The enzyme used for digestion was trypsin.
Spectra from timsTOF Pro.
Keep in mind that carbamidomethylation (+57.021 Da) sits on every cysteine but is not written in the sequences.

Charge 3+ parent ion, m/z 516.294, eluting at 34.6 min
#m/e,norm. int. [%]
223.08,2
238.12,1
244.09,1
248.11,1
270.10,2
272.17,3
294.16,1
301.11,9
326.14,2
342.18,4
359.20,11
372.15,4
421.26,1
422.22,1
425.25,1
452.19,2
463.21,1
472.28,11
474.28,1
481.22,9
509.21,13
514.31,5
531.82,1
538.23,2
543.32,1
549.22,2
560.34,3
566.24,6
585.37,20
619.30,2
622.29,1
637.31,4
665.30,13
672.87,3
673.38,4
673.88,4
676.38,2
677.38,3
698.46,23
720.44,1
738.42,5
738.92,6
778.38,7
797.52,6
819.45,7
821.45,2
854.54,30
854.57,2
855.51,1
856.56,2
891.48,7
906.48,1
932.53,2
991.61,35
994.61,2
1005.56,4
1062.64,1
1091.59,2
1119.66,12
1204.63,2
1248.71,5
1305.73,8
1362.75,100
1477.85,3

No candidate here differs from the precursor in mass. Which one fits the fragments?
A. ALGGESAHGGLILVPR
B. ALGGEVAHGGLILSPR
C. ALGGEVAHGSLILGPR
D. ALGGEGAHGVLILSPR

Answer: D, ALGGEGAHGVLILSPR. Series b and y, matched ions: 7 for A, 11 for B, 7 for C and 16 for D.

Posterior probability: 0.99
Assigned peaks:
244.09 → int. GGE
272.17 → y2
294.16 → int. HGV
301.11 → int. GGEG
342.18 → y3-NH3
359.20 → y3
472.28 → y4
531.82 → y10++
560.34 → y11++
585.37 → y5
672.87 → y14-H2O++
673.38 → y14-H2O++ M+1
673.88 → y14-H2O++ M+2
698.46 → y6
738.42 → y15++
738.92 → y15++ M+1
797.52 → y7
854.54 → y8
991.61 → y9
1062.64 → y10
1119.66 → y11
1248.71 → y12
1305.73 → y13
1362.75 → y14